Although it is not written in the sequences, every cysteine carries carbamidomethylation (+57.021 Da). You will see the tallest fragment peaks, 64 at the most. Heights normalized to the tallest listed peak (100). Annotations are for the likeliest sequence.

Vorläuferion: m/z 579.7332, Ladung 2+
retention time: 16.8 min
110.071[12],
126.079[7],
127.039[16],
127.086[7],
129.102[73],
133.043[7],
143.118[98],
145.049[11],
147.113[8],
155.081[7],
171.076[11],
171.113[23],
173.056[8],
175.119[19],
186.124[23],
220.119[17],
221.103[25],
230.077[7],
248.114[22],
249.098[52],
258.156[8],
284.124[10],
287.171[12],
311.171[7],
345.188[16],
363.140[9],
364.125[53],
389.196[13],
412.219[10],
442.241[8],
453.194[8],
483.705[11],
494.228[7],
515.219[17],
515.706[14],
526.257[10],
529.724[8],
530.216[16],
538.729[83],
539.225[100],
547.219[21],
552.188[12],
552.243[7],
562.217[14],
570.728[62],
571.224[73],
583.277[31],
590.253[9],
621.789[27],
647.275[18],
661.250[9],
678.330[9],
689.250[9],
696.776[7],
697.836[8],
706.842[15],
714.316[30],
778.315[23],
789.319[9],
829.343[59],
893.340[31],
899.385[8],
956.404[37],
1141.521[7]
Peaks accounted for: y1 175.119, y3 453.194, y4 590.253, y5 647.275, y6 778.315, y7 893.340, y8^2 515.706, y2-CH4SO 258.156, y3-CH4SO 389.196, y4-CH4SO 526.257, y5-CH4SO 583.277, y6-CH4SO 714.316, y7-CH4SO 829.343, y8-CH4SO^2 483.705, b2-H2O 248.114, b2-NH3 249.098, b3-H2O 363.140, b3-NH3 364.125, b5-NH3 552.188, b6-NH3 689.250, parent-H2O^2 570.728, parent-NH3^2 571.224, imm(H) 110.071
Call: QHDMGHMM(+15.99)R
P(correct): 50%
Other possibilities: QHDMGHM(+15.99)MR (prob. 50%)
The fragments leave the site open.
Protein match: Fibronectin (FN1, P02751); Species: Homo sapiens; Observed mass: 1157.452 Da

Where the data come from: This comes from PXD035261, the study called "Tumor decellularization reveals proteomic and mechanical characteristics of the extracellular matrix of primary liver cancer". The sample originates from Homo sapiens. The protein sample was treated with trypsin for digestion. Fragmentation by HCD; spectra measured on Orbitrap Fusion Lumos.